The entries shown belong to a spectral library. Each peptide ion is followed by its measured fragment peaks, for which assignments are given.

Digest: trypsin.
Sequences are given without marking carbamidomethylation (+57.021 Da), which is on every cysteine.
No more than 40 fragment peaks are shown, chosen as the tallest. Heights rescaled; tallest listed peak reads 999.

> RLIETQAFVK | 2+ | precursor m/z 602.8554
84.045 52 imm. E-H2O
84.081 292 imm. K-NH3
86.097 20 imm. L/I
103.055 23
110.071 49
120.081 999 imm. F
129.066 49
129.102 419 y1-H2O
130.086 429 y1-NH3
147.113 654 y1
157.108 50
191.117 20
204.135 21
219.149 59
228.171 54 y2-H2O
246.181 388 y2
362.210 135 b6-H2O 2+
371.218 90 b6 2+
383.278 28 b3
393.248 109 y3
406.733 189 b7 2+
422.240 27
464.288 63 y4
480.269 55 b8 2+
512.319 125 b4
594.337 91 parent-NH3 2+
613.364 68 b5
630.396 23
693.389 56 y6
713.433 22 a6
741.424 233 b6
784.465 147 a7
795.427 20
812.462 720 b7
931.539 228 a8
942.508 21 b8-NH3
959.531 572 b8
1030.600 180 y9-H2O
1058.600 216 b9
1076.619 21
Match probability: 0.99

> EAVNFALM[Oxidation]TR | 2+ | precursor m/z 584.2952
84.045 232 imm. E-H2O
84.081 182
86.097 449 imm. L/I
102.055 75 a1
110.072 407
120.081 331 imm. F
129.103 331
136.076 999
171.149 79
173.092 372 a2
175.119 458 y1
183.077 214 b2-H2O
183.150 343
201.087 388 b2
214.119 226
234.125 79
254.148 119
276.165 73 y2
304.162 289 y5 2+
322.676 222
396.188 82 b4-H2O
423.199 79 y3
433.204 158
472.287 157 y4-CH4SO
536.289 303 y4
543.323 170 y5-CH4SO
607.323 473 y5
643.343 575
644.343 878
645.346 948
690.391 162 y6-CH4SO
744.406 167
754.391 282 y6
804.432 184 y7-CH4SO
805.346 78
868.435 245 y7
904.427 172
905.419 155
906.424 217
1004.494 77
Match probability: 0.99